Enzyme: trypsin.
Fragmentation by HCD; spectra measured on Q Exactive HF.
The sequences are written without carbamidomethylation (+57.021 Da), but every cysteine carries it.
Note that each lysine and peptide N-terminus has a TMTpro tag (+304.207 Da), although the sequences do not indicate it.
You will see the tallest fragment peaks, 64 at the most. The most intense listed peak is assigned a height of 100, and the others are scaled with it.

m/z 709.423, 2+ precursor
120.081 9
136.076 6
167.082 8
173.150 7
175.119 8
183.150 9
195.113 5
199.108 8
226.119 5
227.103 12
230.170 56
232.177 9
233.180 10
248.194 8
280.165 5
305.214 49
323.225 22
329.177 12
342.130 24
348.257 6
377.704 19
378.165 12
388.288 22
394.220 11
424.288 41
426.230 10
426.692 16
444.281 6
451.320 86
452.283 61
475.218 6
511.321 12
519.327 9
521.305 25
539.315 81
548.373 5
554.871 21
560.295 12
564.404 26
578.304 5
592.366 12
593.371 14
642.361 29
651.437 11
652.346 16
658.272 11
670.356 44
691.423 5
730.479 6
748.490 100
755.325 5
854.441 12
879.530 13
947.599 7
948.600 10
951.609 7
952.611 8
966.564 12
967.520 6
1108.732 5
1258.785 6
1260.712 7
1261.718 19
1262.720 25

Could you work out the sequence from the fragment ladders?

For precursor m/z 709.423 and charge 2+: neutral mass 1416.831 Da.

The y-ion series, read from the C-terminus, with a start of 19.018 (water plus a proton):
y1 451.320: +432.302 = K(+304.21)
y2 564.404: +113.084 = L/I
y3 651.437: +87.033 = S
y4 748.490: +97.053 = P
y5 879.530: +131.040 = M
y6 966.564: +87.034 = S
From the last y ion to the whole peptide (MH+): 451.27 = F with the terminal +304.21

b ladder, read from the N-terminal end, beginning with a proton (1.007):
b1 452.283: +451.276 = F with the terminal +304.21
b2 539.315: +87.032 = S
b3 670.356: +131.041 = M
b5 854.441: +184.085 = maybe P + S; order not shown
b6 967.520: +113.079 = L/I
Gap from the last b ion to MH+ - H2O: 432.31 = K(+304.21)

Matched peptide: FSMPSLK. Calculated mass: 1416.830 Da. The steps do not tell L from I, so the letters chosen there are not shown by the ladders.

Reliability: 0.99
Assignments: imm(F) (120.081); tag ion (305.214); a1 (424.288); y1 (451.320); b1 (452.283); a2 (511.321); b2-H2O (521.305); b2 (539.315); y2 (564.404); a3 (642.361); y3 (651.437); b3-H2O (652.346); b3 (670.356); y4-H2O (730.479); y4 (748.490); b5 (854.441); y5 (879.530); y6 (966.564); b6 (967.520)